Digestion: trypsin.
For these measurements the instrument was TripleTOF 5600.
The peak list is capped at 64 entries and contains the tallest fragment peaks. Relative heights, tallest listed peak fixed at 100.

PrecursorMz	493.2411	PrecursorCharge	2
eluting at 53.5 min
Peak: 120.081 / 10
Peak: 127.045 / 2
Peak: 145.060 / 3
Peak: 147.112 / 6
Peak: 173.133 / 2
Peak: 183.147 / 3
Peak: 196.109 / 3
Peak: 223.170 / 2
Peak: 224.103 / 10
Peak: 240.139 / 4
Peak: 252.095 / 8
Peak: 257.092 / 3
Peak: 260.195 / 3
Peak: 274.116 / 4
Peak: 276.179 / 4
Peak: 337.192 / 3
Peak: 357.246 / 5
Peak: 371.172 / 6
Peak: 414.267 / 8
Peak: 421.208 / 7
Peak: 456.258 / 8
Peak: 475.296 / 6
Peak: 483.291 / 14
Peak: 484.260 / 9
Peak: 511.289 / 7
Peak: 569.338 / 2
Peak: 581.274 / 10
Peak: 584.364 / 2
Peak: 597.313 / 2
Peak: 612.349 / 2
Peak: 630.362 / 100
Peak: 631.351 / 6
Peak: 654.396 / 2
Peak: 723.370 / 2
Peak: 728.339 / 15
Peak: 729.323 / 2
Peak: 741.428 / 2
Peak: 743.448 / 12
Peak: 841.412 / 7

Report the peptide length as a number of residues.
A total of 9 residues.

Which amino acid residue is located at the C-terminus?
Lysine, i.e. K.

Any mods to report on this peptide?
Yes, it carries phosphorylation on S5.

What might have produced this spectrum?
GSIFS(+79.97)GPIK (confidence 99%)

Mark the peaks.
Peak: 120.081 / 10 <Imm-F>
Peak: 127.045 / 2 <unassigned>
Peak: 145.060 / 3 <b2>
Peak: 147.112 / 6 <y1>
Peak: 173.133 / 2 <unassigned>
Peak: 183.147 / 3 <unassigned>
Peak: 196.109 / 3 <unassigned>
Peak: 223.170 / 2 <unassigned>
Peak: 224.103 / 10 <unassigned>
Peak: 240.139 / 4 <b3-H2O>
Peak: 252.095 / 8 <unassigned>
Peak: 257.092 / 3 <unassigned>
Peak: 260.195 / 3 <y2>
Peak: 274.116 / 4 <unassigned>
Peak: 276.179 / 4 <unassigned>
Peak: 337.192 / 3 <unassigned>
Peak: 357.246 / 5 <y3>
Peak: 371.172 / 6 <unassigned>
Peak: 414.267 / 8 <y4>
Peak: 421.208 / 7 <y7^2+>
Peak: 456.258 / 8 <unassigned>
Peak: 475.296 / 6 <unassigned>
Peak: 483.291 / 14 <y5-H3PO4>
Peak: 484.260 / 9 <unassigned>
Peak: 511.289 / 7 <unassigned>
Peak: 569.338 / 2 <unassigned>
Peak: 581.274 / 10 <y5>
Peak: 584.364 / 2 <unassigned>
Peak: 597.313 / 2 <unassigned>
Peak: 612.349 / 2 <unassigned>
Peak: 630.362 / 100 <y6-H3PO4>
Peak: 631.351 / 6 <unassigned>
Peak: 654.396 / 2 <unassigned>
Peak: 723.370 / 2 <unassigned>
Peak: 728.339 / 15 <y6>
Peak: 729.323 / 2 <unassigned>
Peak: 741.428 / 2 <unassigned>
Peak: 743.448 / 12 <y7-H3PO4>
Peak: 841.412 / 7 <y7>

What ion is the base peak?
m/z 630.362 is due to y6-H3PO4, that is, the last 6 residues (FSGPIK), charge 1+ after loss of phosphoric acid.